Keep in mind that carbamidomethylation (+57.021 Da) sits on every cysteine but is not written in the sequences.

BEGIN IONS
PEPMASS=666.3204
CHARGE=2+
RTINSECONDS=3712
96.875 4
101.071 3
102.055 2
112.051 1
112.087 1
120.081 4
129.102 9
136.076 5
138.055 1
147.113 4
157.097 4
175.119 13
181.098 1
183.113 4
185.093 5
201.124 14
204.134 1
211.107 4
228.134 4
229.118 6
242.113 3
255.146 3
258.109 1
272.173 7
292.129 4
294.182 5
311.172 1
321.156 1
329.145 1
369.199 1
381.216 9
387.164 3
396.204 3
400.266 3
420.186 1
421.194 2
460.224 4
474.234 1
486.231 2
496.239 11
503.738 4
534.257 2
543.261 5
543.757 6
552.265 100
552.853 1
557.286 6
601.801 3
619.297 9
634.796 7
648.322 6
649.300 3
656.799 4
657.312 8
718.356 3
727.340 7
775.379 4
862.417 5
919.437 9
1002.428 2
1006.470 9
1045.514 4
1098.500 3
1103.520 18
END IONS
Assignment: EVPSGSGVSYGHR, very strong, 99%
Modified residues: none
Precursor mass error: -0.2 ppm
Cleavages seen: 10 of 12
Measured neutral mass: 1330.626 Da
Residues the ladder does not order: S9-Y10, G11-H12
Fragment annotation: {"102.06": "a1", "112.09": "Imm-R-NH3", "129.10": "int. GV-CO", "136.08": "Imm-Y", "157.10": "int. GV", "175.12": "y1", "185.09": "int. PS", "201.12": "a2", "211.11": "b2-H2O", "229.12": "b2", "242.11": "int. PSG", "329.15": "int. PSGS", "369.20": "y3", "460.22": "y9²⁺", "503.74": "y10²⁺", "543.26": "y11-H2O²⁺", "543.76": "y11-NH3²⁺", "552.27": "y11²⁺", "601.80": "y12²⁺", "619.30": "y5", "657.31": "prec-H2O²⁺", "718.36": "y6", "775.38": "y7", "862.42": "y8", "919.44": "y9", "1006.47": "y10", "1103.52": "y11"}

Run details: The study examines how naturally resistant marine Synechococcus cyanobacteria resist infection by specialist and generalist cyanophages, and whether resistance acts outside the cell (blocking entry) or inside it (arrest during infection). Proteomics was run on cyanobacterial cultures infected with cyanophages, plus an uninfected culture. The sample: organism: Synechococcus; treatment: cyanophage infection. The peptides come from proteins digested with trypsin. The spectra come from Q Exactive, and fragmentation was by HCD.